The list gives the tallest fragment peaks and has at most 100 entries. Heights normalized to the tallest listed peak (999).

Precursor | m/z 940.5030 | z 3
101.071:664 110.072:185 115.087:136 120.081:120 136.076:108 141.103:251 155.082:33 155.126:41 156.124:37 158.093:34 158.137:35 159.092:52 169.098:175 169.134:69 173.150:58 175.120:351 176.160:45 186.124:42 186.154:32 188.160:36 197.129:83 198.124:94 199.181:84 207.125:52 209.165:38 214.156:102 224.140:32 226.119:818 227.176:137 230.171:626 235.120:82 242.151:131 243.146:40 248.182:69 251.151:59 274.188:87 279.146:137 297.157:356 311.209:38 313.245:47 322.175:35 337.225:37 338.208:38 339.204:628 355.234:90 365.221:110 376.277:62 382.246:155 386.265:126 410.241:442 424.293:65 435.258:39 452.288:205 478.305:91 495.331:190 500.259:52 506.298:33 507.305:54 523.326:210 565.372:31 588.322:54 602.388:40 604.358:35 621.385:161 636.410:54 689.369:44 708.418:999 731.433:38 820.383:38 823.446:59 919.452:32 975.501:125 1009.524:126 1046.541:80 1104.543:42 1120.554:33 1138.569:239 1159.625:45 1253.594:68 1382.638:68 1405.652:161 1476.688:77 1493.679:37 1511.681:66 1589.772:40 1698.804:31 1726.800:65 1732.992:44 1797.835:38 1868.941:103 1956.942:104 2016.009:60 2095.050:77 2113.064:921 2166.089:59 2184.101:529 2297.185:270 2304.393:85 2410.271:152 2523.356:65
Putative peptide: APQLLIAPFK(tmt)EEDEWDSPHIVR
Estimated confidence: 99%
Formula: C127[13C]4H200N31[15N]O37
Calculated monoisotopic mass: 2818.4857 Da
Error: +0.5 ppm
Explained intensity: 81%
Cleavages seen: 18 of 21
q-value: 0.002
Neutral mass: 2818.487 Da
Order not fixed by the main ion series: A1-P2, P18-I20
Annotation:
101.071 → immonium Q
110.072 → immonium H
120.081 → immonium F
141.103 → a2
158.093 → y1-NH3
159.092 → immonium W
169.098 → b2
175.120 → y1
198.124 → internal PQ-CO
199.181 → internal LL-CO
207.125 → internal PH-CO
214.156 → internal QL-CO
226.119 → internal PQ
227.176 → internal LL
230.171 → whole tag
235.120 → internal PH
242.151 → internal QL
251.151 → internal HI
274.188 → y2
279.146 → b3-H2O
297.157 → b3
339.204 → internal PQL
355.234 → internal QLL
382.246 → a4
410.241 → b4
452.288 → internal PQLL
495.331 → a5
506.298 → b5-NH3
507.305 → y4-NH3
523.326 → b5
565.372 → internal PQLLI
602.388 → internal PFK(tmt)
604.358 → y5-NH3
621.385 → y5
636.410 → b6
708.418 → y6
731.433 → internal PFK(tmt)E
823.446 → y7
975.501 → internal PFK(tmt)EED
1009.524 → y8
1120.554 → y9-H2O
1138.569 → y9
1253.594 → y10
1382.638 → y11
1493.679 → y12-H2O
1511.681 → y12
1868.941 → y13
2016.009 → y14
2095.050 → b16-NH3
2113.064 → y15
2166.089 → y16-H2O
2184.101 → y16
2297.185 → y17
2410.271 → y18
2523.356 → y19

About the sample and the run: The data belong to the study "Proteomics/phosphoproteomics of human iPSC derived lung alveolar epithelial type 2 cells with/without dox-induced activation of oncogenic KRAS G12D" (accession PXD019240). Sample source (organism): Homo sapiens. The sample: strain: iPSC line with NKX2-1 GFP and SFTPC tdTomato reporters; material: iPSC-derived alveolar epithelial type 2 cells; genotype: doxycycline-inducible KRAS G12D in AAVS1; extract: whole proteome; tmt mix: doxycycline vs vehicle. Digested with trypsin. The data come from Q Exactive HF-X. Fragments with a clear isotope pattern were recalculated as singly charged ions.